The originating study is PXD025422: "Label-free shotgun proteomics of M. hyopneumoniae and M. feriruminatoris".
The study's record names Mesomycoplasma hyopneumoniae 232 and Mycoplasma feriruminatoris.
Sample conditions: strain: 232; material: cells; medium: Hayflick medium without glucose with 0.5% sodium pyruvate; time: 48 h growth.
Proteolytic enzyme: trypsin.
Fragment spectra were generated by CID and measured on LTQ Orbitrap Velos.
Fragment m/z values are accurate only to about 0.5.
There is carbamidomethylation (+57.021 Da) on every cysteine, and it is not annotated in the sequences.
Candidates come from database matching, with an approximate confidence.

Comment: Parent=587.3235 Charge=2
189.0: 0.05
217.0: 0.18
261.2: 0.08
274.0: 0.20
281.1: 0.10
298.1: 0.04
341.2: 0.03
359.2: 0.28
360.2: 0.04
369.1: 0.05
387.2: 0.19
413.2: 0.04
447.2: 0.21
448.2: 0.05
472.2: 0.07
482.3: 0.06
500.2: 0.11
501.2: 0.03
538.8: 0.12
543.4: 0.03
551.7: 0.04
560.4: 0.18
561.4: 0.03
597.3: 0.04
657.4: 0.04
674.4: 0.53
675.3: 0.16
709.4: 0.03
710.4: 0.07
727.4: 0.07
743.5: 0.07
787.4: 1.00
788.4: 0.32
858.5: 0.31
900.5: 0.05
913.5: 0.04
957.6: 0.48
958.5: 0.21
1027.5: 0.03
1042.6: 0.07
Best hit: SEGIINLWNK
Reliability: 90%
Alternatives: none close
Modifications: none; Chemical formula: C53H84N14O16; Theoretical neutral mass: 1172.6190 Da; Mass error: +11.5 ppm; Share of listed intensity explained: 84%; Bond coverage: 8 of 9; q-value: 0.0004; Organism: Mesomycoplasma hyopneumoniae; Termini: one end was not made by the enzyme; Residues whose order the peaks leave open: S1-E2
Peak identities: 189.0 is a2 | 217.0 is b2 | 261.2 is y2 | 274.0 is b3 | 359.2 is a4 | 369.1 is b4-H2O | 387.2 is b4 | 447.2 is y3 | 448.2 is y3 iso1 | 472.2 is a5 | 482.3 is b5-H2O | 500.2 is b5 | 501.2 is b5 iso1 | 560.4 is y4 | 561.4 is y4 iso1 | 597.3 is b6-NH3 | 657.4 is y5-NH3 | 674.4 is y5 | 675.3 is y5 iso1 | 709.4 is b7-H2O | 710.4 is b7-NH3 | 727.4 is b7 | 787.4 is y6 | 788.4 is y6 iso1 | 900.5 is y7 | 913.5 is b8 | 957.6 is y8 | 958.5 is y8 iso1 | 1027.5 is b9